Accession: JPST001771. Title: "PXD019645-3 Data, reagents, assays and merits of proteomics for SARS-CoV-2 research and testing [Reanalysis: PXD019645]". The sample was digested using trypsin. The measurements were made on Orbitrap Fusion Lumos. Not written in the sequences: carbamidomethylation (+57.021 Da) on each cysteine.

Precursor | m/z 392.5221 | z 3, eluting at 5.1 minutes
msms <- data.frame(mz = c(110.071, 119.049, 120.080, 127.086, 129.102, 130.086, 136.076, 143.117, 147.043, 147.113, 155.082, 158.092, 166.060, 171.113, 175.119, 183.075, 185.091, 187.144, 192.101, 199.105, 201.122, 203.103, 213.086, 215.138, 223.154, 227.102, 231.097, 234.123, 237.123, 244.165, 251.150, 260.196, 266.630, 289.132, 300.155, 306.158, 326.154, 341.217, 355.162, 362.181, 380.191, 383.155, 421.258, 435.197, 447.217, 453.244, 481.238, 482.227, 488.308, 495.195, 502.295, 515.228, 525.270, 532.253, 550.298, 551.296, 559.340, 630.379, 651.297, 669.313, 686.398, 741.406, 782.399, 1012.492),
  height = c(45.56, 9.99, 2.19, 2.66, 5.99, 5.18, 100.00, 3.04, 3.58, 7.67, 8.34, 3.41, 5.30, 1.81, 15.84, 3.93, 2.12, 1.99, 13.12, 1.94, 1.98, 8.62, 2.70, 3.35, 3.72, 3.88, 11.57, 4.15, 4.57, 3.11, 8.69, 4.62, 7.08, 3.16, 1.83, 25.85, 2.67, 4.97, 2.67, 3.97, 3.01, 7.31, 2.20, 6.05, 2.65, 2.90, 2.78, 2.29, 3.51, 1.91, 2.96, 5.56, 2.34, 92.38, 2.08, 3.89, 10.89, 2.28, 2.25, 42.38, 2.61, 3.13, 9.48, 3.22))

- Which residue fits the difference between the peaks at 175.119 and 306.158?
  Gap 131.039: methionine (M), residue mass 131.040.

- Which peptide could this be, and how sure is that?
  YTEIHPEMR
Probability: 99%

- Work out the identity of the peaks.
  y(1) 175.12, y(2) 306.16, y(3) 435.20, y(4) 532.25, y(4)++ 266.63, y(5) 669.31, y(6) 782.40, y(8) 1012.49, y(1)-NH3 158.09, y(2)-NH3 289.13, y(4)-NH3 515.23, y(5)-H2O 651.30, y(5)-H2O++ 326.15, y(7)-H2O++ 447.22, b(6)-H2O++ 362.18, a(2) 237.12, int. PE-CO 199.11, int. TE-CO 203.10, int. TE-H2O 213.09, int. IH-CO 223.15, int. PE 227.10, int. TE 231.10, int. IH 251.15, int. EIH 380.19, int. TEIH 481.24, immonium H 110.07, immonium Y 136.08

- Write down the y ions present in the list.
  y1, y2, y3, y4, y5, y6 and y8.